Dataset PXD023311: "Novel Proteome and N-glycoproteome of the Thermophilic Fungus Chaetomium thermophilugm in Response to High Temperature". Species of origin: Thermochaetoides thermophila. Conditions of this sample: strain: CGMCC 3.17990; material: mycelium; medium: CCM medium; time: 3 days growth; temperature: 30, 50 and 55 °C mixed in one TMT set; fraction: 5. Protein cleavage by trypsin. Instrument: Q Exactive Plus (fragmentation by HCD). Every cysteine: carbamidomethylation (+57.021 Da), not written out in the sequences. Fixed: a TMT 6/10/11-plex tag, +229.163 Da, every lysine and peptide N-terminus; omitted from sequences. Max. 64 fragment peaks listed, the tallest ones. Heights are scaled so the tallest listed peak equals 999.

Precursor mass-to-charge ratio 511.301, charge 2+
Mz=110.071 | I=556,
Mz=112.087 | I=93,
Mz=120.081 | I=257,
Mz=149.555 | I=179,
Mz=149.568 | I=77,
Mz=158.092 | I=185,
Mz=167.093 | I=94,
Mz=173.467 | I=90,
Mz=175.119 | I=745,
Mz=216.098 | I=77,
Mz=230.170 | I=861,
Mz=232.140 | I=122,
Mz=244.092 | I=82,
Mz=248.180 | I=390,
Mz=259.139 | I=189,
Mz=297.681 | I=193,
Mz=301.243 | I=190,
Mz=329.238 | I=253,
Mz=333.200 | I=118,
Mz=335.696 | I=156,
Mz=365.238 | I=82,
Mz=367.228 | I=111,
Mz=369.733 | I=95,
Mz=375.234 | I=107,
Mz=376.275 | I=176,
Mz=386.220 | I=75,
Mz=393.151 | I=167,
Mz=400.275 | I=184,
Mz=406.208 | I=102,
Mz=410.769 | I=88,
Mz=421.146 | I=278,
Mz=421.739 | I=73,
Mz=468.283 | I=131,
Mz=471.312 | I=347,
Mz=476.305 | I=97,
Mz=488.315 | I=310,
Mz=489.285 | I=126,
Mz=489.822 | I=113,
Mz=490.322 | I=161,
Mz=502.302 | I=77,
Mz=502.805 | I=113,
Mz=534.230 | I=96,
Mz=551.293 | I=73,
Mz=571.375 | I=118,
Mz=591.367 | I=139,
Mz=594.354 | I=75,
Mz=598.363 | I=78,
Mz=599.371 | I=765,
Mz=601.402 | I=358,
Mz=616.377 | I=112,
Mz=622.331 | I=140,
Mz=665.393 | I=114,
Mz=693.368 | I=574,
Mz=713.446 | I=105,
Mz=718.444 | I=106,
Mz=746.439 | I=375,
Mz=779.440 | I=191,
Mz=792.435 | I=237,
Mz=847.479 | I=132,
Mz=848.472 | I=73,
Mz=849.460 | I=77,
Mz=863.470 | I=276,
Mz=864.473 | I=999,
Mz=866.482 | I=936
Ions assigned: y1 (175.12); y4 (551.29); y5 (622.33); y6 (693.37); b1 (329.24); b2 (400.28); b3 (471.31); b4 (599.37); b5 (746.44); b6 (847.48); y1-NH3 (158.09); y2-NH3 (259.14); y3-NH3 (406.21); a1 (301.24); a4 (571.38); a5 (718.44); p-H2O++ (502.30); imm(R-NH3) (112.09); imm(F) (120.08); tag ion (230.17)
Plausible peptides:
1) VAAQFTR (confident, 99%)
Theoretical neutral mass: 1020.5919 Da
Matched intensity: 41%
Backbone bonds with an ion: 6 of 6
Protein: Uncharacterized protein (CTHT_0040070, G0S8R5)
Residues: 222-228
Precursor neutral mass: 1020.587 Da
Residues whose order the peaks leave open: none